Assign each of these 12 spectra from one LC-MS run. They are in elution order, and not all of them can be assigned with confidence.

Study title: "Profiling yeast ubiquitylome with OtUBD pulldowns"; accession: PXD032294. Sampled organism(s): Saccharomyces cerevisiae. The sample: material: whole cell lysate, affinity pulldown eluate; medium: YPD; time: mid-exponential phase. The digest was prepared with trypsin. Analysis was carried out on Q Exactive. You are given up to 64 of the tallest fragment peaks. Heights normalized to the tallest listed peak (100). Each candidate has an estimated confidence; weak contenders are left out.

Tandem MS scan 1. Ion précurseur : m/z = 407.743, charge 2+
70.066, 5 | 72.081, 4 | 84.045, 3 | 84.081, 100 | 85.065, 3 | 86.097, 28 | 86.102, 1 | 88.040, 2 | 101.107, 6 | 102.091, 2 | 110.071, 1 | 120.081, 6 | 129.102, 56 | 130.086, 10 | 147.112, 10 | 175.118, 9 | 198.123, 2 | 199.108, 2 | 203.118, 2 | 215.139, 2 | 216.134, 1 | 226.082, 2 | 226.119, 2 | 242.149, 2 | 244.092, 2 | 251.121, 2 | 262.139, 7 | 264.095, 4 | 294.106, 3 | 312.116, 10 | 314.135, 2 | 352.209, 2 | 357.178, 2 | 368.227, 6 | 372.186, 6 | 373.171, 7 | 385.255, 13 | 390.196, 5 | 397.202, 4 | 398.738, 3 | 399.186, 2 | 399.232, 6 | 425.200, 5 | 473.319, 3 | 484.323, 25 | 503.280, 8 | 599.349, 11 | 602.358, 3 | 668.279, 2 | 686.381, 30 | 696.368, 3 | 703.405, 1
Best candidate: KSDVPLR (very high)
Bonds covered: 5 of 6
Species: Saccharomyces cerevisiae
Observed mass: 813.471 Da
Peak annotations:
175.118: y1
385.255: y3
484.323: y4
599.349: y5
686.381: y6
216.134: b2
368.227: y3-NH3
198.123: b2-H2O
199.108: b2-NH3
314.135: b3-NH3
101.107: a1
398.738: prec-H2O++
399.232: prec-NH3++
399.186: SDVP internal
70.066: P immonium
72.081: V immonium
84.081: K-NH3 immonium
86.097: L/I immonium
88.040: D immonium

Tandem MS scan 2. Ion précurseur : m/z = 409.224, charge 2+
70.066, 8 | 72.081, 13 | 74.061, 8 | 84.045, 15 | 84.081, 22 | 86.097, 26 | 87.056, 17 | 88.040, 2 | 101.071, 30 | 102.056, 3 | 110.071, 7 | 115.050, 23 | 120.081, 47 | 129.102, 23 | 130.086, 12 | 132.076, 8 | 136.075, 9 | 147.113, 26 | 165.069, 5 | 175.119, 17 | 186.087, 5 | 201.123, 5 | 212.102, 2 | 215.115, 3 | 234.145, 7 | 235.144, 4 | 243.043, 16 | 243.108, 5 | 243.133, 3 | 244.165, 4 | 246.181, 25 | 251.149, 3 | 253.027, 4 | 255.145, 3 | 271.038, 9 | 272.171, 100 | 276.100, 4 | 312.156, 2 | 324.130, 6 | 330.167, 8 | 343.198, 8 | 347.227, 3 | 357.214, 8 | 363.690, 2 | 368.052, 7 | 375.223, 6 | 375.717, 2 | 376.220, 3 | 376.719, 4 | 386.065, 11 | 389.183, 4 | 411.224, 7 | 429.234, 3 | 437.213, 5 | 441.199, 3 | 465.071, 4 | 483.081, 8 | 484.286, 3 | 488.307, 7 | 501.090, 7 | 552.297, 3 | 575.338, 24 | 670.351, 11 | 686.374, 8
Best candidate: GGQSLEVK (very high)
Bonds covered: 6 of 7
Species: Saccharomyces cerevisiae
Observed mass: 816.433 Da
Peak annotations:
147.113: y1
246.181: y2
375.223: y3
488.307: y4
575.338: y5
115.050: b2
243.108: b3
129.102: y1-H2O
130.086: y1-NH3
357.214: y3-H2O
686.374: y6-NH3
343.198: y6-H2O++
87.056: a2
215.115: a3
312.156: SLE-H2O internal
330.167: SLE internal
429.234: SLEV internal
72.081: V immonium
84.045: E-H2O immonium
84.081: K-NH3 immonium
86.097: L/I immonium
101.071: Q immonium
102.056: E immonium

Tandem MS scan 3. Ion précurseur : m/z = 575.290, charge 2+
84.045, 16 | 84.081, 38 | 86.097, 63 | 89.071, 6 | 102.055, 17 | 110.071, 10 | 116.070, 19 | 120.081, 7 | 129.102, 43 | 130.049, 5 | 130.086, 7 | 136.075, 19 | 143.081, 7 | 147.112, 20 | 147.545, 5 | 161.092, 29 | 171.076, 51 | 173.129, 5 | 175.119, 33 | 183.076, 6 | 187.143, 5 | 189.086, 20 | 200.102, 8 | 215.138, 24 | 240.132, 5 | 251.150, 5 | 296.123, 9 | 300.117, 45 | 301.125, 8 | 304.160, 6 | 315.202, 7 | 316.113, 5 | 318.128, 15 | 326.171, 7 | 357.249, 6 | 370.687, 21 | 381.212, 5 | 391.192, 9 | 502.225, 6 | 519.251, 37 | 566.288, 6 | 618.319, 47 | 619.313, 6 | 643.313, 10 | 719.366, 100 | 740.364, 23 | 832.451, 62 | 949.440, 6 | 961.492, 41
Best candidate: STELTVQSER (very high)
Bonds covered: 8 of 9
Species: Saccharomyces cerevisiae
Observed mass: 1148.565 Da
Peak annotations:
175.119: y1
304.160: y2
391.192: y3
519.251: y4
618.319: y5
719.366: y6
832.451: y7
961.492: y8
189.086: b2
318.128: b3
502.225: y4-NH3
171.076: b2-H2O
300.117: b3-H2O
161.092: a2
566.288: prec-H2O++
187.143: LT-CO internal
215.138: LT internal
84.045: E-H2O immonium
86.097: L/I immonium
102.055: E immonium

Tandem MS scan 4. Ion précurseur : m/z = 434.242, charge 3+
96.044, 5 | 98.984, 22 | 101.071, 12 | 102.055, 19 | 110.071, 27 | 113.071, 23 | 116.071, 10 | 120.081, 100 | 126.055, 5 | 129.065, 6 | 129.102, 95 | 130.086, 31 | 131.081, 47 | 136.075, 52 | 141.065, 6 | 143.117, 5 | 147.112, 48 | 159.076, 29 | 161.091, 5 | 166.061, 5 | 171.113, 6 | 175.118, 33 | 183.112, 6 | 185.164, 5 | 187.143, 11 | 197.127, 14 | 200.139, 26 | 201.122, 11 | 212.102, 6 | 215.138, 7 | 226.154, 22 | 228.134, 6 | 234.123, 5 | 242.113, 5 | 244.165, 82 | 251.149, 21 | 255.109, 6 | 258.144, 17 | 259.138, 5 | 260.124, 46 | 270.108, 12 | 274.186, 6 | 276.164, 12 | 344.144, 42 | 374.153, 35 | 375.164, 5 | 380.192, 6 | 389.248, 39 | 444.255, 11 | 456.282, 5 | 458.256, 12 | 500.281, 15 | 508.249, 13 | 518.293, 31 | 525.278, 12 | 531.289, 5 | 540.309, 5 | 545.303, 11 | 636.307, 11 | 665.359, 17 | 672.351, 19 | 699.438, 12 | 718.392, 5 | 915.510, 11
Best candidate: GTNISEKDLVPK (high)
Bonds covered: 5 of 11
Species: Saccharomyces cerevisiae
Observed mass: 1299.704 Da
Peak annotations:
147.112: y1
244.165: y2
699.438: y6
915.510: y8
458.256: y8++
159.076: b2
129.102: y1-H2O
130.086: y1-NH3
226.154: y2-H2O
141.065: b2-H2O
255.109: b3-H2O
131.081: a2
456.282: KDLV internal
102.055: E immonium

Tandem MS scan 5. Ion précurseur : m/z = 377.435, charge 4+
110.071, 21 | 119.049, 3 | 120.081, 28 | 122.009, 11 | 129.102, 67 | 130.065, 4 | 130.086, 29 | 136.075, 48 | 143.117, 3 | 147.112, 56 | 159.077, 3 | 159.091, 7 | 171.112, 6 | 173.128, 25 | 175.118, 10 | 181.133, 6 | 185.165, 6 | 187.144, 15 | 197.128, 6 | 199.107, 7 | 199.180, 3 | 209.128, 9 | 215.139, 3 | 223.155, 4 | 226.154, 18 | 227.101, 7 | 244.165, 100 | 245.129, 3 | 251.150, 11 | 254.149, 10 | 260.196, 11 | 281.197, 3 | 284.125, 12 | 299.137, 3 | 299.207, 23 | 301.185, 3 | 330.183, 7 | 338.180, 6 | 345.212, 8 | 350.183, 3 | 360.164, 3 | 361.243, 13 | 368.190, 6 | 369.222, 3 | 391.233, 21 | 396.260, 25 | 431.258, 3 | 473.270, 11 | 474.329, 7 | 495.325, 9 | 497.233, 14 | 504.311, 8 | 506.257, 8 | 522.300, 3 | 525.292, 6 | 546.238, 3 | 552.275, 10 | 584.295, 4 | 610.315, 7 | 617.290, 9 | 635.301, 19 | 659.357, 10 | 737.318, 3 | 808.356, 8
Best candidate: ASIHLHC[+45.9877]PEGATPK (very high)
Bonds covered: 9 of 13
Species: Saccharomyces cerevisiae
Observed mass: 1505.711 Da
Peak annotations:
147.112: y1
244.165: y2
345.212: y3
473.270: y5
350.183: y7++
159.077: b2
522.300: b5
659.357: b6
330.183: b6++
808.356: b7
546.238: b10++
129.102: y1-H2O
130.086: y1-NH3
226.154: y2-H2O
254.149: b3-H2O
284.125: PEG internal
338.180: SIH internal
110.071: H immonium

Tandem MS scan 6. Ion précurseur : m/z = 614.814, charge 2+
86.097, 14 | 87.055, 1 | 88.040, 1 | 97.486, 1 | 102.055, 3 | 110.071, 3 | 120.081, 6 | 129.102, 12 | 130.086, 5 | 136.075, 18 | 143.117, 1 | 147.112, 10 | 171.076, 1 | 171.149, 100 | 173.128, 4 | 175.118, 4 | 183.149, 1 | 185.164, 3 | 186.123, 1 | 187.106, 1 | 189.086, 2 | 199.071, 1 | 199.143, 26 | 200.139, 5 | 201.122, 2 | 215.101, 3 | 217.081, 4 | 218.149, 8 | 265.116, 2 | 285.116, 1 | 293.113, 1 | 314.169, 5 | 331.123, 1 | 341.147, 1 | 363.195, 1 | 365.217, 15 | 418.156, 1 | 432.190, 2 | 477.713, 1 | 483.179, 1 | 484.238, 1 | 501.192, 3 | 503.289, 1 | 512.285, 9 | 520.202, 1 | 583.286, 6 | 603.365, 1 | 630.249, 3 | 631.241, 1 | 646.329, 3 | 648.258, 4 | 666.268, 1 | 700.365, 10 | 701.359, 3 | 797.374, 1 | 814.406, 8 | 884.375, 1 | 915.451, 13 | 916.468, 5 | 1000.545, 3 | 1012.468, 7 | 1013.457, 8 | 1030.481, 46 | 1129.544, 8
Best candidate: VVDTNSTFFAK (very high)
Bonds covered: 9 of 10
Species: Saccharomyces cerevisiae
Observed mass: 1227.613 Da
Peak annotations:
147.112: y1
218.149: y2
365.217: y3
512.285: y4
700.365: y6
814.406: y7
915.451: y8
1030.481: y9
1129.544: y10
199.143: b2
314.169: b3
129.102: y1-H2O
130.086: y1-NH3
200.139: y2-H2O
201.122: y2-NH3
797.374: y7-NH3
1012.468: y9-H2O
1013.457: y9-NH3
171.149: a2
171.076: ST-H2O internal
187.106: VD-CO internal
189.086: ST internal
199.071: DT-H2O internal
215.101: VD internal
217.081: DT internal
331.123: DTN internal
418.156: DTNS internal
87.055: N immonium
88.040: D immonium
120.081: F immonium

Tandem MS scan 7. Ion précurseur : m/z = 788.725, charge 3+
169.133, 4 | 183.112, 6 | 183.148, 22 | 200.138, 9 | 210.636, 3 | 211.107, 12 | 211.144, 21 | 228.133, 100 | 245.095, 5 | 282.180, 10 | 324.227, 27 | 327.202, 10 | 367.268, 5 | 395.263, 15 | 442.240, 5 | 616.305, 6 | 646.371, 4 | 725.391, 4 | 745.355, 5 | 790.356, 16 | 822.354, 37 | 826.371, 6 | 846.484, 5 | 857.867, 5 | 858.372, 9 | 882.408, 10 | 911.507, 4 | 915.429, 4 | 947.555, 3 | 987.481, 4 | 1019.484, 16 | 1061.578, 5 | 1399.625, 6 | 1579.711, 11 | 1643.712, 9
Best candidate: LNVPLLAPM[+15.9949]SQSNTHESSHASK (high)
Bonds covered: 9 of 21
Observed mass: 2363.153 Da
Peak annotations:
442.240: y4
616.305: y6
745.355: y7
882.408: y8
1399.625: y13
1643.712: y15
822.354: y15++
857.867: y16++
1019.484: y19++
228.133: b2
327.202: b3
1579.711: y15-CH4SO
790.356: y15-CH4SO++
987.481: y19-CH4SO++
211.107: b2-NH3
947.555: b9-H2O
200.138: a2
183.148: PL-CO internal
211.144: PL internal
245.095: PM[+15.9949] internal
282.180: LAP internal
324.227: PLL internal
395.263: PLLA internal
858.372: y16++ iso1

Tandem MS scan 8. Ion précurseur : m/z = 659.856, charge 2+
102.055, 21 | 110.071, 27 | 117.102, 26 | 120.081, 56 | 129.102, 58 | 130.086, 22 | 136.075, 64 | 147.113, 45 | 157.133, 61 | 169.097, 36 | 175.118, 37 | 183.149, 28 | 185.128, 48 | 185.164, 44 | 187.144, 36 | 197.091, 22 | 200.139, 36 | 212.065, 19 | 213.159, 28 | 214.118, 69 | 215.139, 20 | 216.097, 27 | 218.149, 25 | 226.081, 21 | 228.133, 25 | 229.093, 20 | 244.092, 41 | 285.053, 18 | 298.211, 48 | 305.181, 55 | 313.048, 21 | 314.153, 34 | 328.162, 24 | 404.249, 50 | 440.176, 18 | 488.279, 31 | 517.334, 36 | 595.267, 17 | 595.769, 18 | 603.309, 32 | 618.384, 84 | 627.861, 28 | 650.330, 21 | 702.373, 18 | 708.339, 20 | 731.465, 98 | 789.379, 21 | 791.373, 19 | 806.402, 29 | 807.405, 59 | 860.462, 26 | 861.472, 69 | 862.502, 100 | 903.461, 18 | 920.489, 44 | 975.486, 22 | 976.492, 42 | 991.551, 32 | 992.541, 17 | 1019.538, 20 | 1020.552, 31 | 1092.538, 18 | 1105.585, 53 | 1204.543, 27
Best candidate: VNNEMLTIVSAK (very high)
Bonds covered: 10 of 11
Species: Saccharomyces cerevisiae
Observed mass: 1317.697 Da
Peak annotations:
147.113: y1
218.149: y2
305.181: y3
404.249: y4
517.334: y5
618.384: y6
731.465: y7
862.502: y8
991.551: y9
1105.585: y10
214.118: b2
328.162: b3
129.102: y1-H2O
130.086: y1-NH3
200.139: y2-H2O
197.091: b2-NH3
440.176: b4-NH3
102.055: E immonium

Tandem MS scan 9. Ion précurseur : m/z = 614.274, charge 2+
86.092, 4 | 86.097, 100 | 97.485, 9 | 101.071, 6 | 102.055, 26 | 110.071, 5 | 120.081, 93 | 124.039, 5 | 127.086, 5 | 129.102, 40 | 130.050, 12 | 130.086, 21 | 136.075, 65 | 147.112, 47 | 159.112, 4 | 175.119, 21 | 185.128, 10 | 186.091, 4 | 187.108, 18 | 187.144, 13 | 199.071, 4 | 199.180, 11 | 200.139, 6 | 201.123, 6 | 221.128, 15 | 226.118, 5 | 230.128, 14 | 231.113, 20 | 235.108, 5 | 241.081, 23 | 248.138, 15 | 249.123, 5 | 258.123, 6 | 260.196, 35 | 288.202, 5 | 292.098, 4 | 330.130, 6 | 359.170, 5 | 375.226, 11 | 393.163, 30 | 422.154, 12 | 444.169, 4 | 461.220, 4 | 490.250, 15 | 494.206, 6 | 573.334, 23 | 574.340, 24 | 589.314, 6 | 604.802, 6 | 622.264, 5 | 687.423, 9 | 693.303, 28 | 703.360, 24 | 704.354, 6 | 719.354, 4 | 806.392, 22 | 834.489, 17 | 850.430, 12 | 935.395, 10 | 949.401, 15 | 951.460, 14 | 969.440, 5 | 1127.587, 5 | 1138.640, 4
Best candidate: [+42.0106]-SEYLAQTPC[+45.9877]K (very high)
Bonds covered: 8 of 9
Species: Saccharomyces cerevisiae
Observed mass: 1226.533 Da
Peak annotations:
147.112: y1
393.163: y3
494.206: y4
622.264: y5
693.303: y6
806.392: y7
969.440: y8
130.050: b1
422.154: b3
129.102: y1-H2O
130.086: y1-NH3
241.081: b2-H2O
102.055: a1
185.128: LA internal
86.097: L/I immonium
101.071: Q immonium
136.075: Y immonium
Apparently also in the isolation window: QFTFNVDDIK (2+), giving y2 260.196, y4 490.250, y5 589.314, y6 703.360, y7 850.430

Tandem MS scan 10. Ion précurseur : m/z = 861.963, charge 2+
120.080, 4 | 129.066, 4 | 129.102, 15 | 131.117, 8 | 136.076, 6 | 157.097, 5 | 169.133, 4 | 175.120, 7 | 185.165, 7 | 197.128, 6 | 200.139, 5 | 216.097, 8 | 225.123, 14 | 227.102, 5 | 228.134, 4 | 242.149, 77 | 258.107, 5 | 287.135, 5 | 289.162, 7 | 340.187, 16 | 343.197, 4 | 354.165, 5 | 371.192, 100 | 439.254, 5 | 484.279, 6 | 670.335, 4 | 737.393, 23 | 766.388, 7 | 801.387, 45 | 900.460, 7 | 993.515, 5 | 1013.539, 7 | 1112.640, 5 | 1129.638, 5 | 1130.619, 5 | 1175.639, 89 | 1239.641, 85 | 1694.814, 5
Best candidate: LQEIPELVPVGEM[+15.9949]PR (very high)
Bonds covered: 7 of 14
Species: Saccharomyces cerevisiae
Observed mass: 1721.911 Da
Peak annotations:
175.120: y1
801.387: y7
900.460: y8
1013.539: y9
1239.641: y11
242.149: b2
371.192: b3
484.279: b4
737.393: y7-CH4SO
1175.639: y11-CH4SO
225.123: b2-NH3
354.165: b3-NH3
343.197: a3
129.102: VG-CO internal
157.097: VG internal
169.133: VP-CO internal
197.128: VP internal
227.102: PE internal
258.107: QE internal
340.187: EIP internal
439.254: PELV internal

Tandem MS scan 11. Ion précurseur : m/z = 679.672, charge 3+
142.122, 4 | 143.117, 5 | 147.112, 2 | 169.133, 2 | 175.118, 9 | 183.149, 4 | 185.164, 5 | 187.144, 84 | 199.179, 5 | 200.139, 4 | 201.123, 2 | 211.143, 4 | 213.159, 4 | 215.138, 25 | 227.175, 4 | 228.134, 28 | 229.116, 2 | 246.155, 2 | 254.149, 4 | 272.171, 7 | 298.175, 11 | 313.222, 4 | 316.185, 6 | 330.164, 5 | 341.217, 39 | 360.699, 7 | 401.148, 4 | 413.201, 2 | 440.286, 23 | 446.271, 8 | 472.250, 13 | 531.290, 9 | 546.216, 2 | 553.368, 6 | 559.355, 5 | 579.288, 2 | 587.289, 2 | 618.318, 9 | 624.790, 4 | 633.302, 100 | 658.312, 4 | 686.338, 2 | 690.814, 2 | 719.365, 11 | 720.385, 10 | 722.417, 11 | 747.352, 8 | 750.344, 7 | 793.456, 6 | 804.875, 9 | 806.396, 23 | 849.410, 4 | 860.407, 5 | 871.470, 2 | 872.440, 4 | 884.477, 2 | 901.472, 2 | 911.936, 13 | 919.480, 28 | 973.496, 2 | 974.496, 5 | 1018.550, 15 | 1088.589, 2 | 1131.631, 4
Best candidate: TITIDLDPGFEDGRQFGR (high)
Bonds covered: 8 of 17
Species: Saccharomyces cerevisiae
Observed mass: 2035.994 Da
Peak annotations:
175.118: y1
720.385: y6
360.699: y6++
633.302: y11++
690.814: y12++
747.352: y13++
804.875: y14++
911.936: y16++
215.138: b2
316.185: b3
624.790: y11-NH3++
298.175: b3-H2O
187.144: a2
201.123: ID-CO internal
229.116: ID internal
330.164: TID internal
546.216: PGFED internal

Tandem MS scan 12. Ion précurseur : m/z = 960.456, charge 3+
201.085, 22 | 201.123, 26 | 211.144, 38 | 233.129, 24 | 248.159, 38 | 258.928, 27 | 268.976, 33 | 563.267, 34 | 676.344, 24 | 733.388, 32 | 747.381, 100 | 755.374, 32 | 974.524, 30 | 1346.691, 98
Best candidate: METNVNQAPYAAENPFQNIALAEDTK (low)
Observed mass: 2878.346 Da
Peak annotations:
248.159: y2
563.267: y5
676.344: y6
747.381: y7
974.524: y9
1346.691: y12
201.085: AE internal